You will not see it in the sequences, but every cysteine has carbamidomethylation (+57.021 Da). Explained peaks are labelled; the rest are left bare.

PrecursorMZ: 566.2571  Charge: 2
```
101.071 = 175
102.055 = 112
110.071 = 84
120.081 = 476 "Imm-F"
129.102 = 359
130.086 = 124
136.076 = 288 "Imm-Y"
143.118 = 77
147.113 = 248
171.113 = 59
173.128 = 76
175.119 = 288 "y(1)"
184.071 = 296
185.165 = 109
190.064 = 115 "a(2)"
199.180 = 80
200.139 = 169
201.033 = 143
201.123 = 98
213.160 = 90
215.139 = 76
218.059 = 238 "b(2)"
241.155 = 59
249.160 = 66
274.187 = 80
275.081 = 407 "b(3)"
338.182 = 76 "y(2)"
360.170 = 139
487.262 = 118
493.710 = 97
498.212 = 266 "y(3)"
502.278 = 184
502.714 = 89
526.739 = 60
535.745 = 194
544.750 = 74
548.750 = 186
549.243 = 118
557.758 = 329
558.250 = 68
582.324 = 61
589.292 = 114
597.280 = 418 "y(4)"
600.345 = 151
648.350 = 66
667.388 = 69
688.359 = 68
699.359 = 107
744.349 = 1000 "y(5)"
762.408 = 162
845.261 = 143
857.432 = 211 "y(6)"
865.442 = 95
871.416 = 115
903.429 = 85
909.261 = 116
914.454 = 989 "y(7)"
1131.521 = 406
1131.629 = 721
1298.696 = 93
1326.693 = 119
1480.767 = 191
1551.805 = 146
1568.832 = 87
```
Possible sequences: {"GCGLFVCYR": 0.99}
PTMs: only the fixed ones
Chemical formula: C49H74N14O13S2
Monoisotopic mass: 1130.5001 Da

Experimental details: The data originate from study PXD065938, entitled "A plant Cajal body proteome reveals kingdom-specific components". Source species: Nicotiana benthamiana. Cleavage enzyme: trypsin. Note that fragments of known charge are reported as if singly charged.